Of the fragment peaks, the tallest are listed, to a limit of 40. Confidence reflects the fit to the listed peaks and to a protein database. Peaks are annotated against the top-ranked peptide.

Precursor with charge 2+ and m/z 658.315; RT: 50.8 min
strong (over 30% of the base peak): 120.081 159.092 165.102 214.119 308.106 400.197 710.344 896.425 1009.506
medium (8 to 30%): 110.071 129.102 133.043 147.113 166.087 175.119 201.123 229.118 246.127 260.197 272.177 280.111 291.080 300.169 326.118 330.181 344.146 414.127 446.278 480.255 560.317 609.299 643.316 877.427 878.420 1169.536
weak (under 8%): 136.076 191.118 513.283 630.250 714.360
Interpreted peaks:
120.081  imm F
133.043  imm C(cam)
136.076  imm Y
166.087  y(1)
201.123  a(2)
229.118  b(2)
308.106  y(2)-H2O
326.118  y(2)
344.146  b(3)
714.360  b(6)
877.427  b(7)
Suggested sequence: VEDLKEYIC[Carbamidomethyl]F, 90%
Monoisotopic mass: 1314.6166 Da | Intensity explained: 27% | Bonds covered: 6 of 9 | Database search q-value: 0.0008 | From protein: Keratin, type II cytoskeletal 78 (KRT78, A6QNX5) | Neutral mass: 1314.615 Da

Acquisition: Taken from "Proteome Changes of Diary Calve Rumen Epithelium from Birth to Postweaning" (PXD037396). The sample comes from Bos taurus. Protein cleavage by trypsin. Instrument used: Q Exactive HF. Fragmentation used: HCD.